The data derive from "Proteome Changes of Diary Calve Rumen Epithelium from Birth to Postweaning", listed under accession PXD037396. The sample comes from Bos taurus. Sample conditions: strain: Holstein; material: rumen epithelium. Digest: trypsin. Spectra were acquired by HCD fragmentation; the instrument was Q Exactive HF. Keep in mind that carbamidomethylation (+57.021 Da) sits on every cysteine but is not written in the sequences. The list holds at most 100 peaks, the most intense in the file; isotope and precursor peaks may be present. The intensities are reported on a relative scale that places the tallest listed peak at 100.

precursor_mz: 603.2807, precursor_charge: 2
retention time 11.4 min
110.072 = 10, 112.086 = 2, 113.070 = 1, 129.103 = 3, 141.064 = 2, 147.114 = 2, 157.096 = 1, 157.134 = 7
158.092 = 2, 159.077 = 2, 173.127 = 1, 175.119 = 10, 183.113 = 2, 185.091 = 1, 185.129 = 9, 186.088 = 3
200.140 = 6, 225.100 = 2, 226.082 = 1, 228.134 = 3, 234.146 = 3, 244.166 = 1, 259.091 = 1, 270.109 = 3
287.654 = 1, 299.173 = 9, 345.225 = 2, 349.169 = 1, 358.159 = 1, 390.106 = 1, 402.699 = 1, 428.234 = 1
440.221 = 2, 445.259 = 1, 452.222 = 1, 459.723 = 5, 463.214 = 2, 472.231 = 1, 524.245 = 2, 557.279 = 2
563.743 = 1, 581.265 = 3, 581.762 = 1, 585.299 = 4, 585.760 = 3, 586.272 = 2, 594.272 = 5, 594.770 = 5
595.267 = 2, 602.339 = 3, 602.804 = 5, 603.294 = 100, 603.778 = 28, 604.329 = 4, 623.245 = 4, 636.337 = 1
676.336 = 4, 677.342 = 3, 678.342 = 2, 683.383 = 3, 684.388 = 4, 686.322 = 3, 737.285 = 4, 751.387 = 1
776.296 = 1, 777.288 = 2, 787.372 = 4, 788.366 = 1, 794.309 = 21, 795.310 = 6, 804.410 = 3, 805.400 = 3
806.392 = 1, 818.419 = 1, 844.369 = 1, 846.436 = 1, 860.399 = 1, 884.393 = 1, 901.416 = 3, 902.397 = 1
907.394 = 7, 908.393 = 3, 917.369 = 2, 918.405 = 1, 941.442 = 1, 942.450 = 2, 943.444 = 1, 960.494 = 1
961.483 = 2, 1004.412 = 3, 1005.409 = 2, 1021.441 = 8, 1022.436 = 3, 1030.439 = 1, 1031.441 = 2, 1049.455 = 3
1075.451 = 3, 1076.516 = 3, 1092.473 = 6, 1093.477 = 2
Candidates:
- IANLGNCNDSK	confident, 99%
Mods: only the fixed ones
Formula: C47H80N16O19S
Theoretical neutral mass: 1204.5506 Da
Precursor error: -3.1 ppm
Cleavages seen: 10 of 10
Protein match: Protein S100-A14 (S100A14, Q3MHP3)
Position in protein: 68-78
Taxon: Bos taurus
Neutral mass: 1204.547 Da
Stretches of unproven order: none
Peak annotations: 129.103 is y(1)-H2O, 147.114 is y(1), 157.134 is a(2), 185.129 is b(2), 234.146 is y(2), 299.173 is b(3), 349.169 is y(3), 390.106 is internal CND, 463.214 is y(4), 594.272 is precursor-H2O^2, 594.770 is precursor-H2O^2 iso1, 595.267 is precursor-H2O^2 iso2, 623.245 is y(5), 737.285 is y(6), 776.296 is y(7)-H2O, 777.288 is y(7)-NH3, 794.309 is y(7), 795.310 is y(7) iso1, 907.394 is y(8), 908.393 is y(8) iso1, 1004.412 is y(9)-NH3, 1005.409 is y(9)-NH3 iso1, 1021.441 is y(9), 1022.436 is y(9) iso1, 1075.451 is y(10)-NH3, 1092.473 is y(10), 1093.477 is y(10) iso1